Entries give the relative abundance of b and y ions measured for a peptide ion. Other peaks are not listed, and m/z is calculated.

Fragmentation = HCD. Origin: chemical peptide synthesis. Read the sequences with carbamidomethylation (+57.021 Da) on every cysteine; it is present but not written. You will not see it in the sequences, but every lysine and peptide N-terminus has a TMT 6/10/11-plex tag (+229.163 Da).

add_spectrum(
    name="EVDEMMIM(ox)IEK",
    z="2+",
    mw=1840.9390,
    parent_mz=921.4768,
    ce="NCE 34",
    mass=np.array([359.213,376.276,458.281,505.318,573.308,618.402,702.351,765.438,833.391,878.522,964.432,1009.562,1077.516,1140.603,1224.551,1269.645,1337.635,1384.672,1466.678,1483.741]),
    relInt=np.array([66,84,34,49,100,27,43,15,46,8,52,6,37,4,7,6,3,3,3,3]),
    ion=["b1","y1","b2","y2","b3","y3","b4","y4","b5","y5","b6","y6","b7","y7","b8","y8","b9","y9","b10","y10"]
)

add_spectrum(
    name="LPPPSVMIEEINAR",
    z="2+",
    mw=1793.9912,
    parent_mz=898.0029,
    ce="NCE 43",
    mass=np.array([175.119,246.156,343.254,360.199,440.307,473.283,602.326,629.827,678.353,721.445,731.368,820.513,844.452,951.553,975.493,1074.561,1161.593,1258.646,1355.699,1452.752]),
    relInt=np.array([32,8,100,10,14,40,37,5,29,6,29,5,35,5,49,17,31,69,29,58]),
    ion=["y1","y2","b1","y3","b2","y4","y5","y11++","y12++","b5","y6","b6","y7","b7","y8","y9","y10","y11","y12","y13"]
)

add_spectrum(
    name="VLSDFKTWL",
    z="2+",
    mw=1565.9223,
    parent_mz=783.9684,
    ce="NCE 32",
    mass=np.array([329.239,442.323,529.355,574.858,625.381,644.382,718.421,776.487,791.450,923.555,1038.582,1125.614,1238.698]),
    relInt=np.array([98,59,10,54,86,100,97,20,14,82,15,37,59]),
    ion=["b1","b2","b3","b6++","b7++","b4","b8++","y4","b5","y5","y6","y7","y8"]
)

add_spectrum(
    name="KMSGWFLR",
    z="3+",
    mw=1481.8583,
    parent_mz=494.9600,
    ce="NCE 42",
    mass=np.array([175.119,288.203,294.218,359.738,403.254,431.765,435.271,524.804,587.428,598.339,621.351,654.881,678.372,765.404,862.522,896.445,1048.601]),
    relInt=np.array([100,9,12,6,11,54,9,60,4,21,5,8,13,13,8,16,3]),
    ion=["y1","y2","b1++","b2++","b3++","b4++","y3","b5++","b1","b6++","y4","b7++","y5","y6","b4","y7","b5"]
)

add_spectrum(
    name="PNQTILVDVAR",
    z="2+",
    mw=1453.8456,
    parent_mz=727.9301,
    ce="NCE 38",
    mass=np.array([175.119,246.156,327.223,345.224,441.266,460.251,559.320,569.324,670.372,672.404,783.456,785.488,886.536,896.540,995.609,1014.594,1110.636,1128.637,1209.704,1280.741]),
    relInt=np.array([58,6,1,100,13,8,3,13,21,6,24,6,8,16,6,4,30,3,4,7]),
    ion=["y1","y2","b1","y3","b2","y4","y5","b3","b4","y6","b5","y7","y8","b6","b7","y9","b8","y10","b9","b10"]
)